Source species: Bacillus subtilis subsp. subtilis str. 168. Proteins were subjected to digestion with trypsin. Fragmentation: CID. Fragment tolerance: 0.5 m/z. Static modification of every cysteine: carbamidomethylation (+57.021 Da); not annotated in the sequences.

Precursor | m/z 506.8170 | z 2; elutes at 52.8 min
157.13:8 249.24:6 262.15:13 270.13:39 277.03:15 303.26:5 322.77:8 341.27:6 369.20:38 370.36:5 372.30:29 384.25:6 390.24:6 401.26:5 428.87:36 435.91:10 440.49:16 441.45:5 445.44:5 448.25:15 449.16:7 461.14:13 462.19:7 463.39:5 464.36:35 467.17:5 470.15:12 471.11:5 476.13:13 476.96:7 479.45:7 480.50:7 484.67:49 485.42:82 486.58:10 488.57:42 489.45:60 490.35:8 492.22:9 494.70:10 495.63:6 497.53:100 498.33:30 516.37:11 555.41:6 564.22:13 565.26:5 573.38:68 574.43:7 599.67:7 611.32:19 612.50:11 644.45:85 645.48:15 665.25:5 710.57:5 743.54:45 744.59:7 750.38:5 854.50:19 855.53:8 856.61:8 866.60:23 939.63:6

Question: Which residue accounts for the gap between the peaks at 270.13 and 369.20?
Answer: Gap of 99.07 observed, consistent with residue mass 99.07 for valine (V).

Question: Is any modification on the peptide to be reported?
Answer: Affirmative: carbamylation on the N-terminus.

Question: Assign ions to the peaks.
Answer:
y3 +GVK: 303.26
y5 +GR: 516.37
y6 +G: 573.38
y7 +A: 644.45
y7^2: 322.77
y8 +V: 743.54
y8^2: 372.30
y9 +I: 856.61
y9^2: 428.87
b1 +[Carbamyl]-I: 157.13
b2 +I: 270.13
b3 +V: 369.20
b4 +A: 440.49
b7 +GGR: 710.57
b9 +GV: 866.60
y6-H2O: 555.41
b5-H2O: 479.45
b8-NH3: 750.38
a3: 341.27
b3 isotope: 370.36
y6 isotope: 574.43
y7 isotope: 645.48
y8 isotope: 744.59

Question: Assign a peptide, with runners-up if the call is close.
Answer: [Carbamyl]-IIVAGGRGVK (confidence 0.90)

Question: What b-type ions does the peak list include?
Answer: b1, b2, b3, b4, b7 and b9.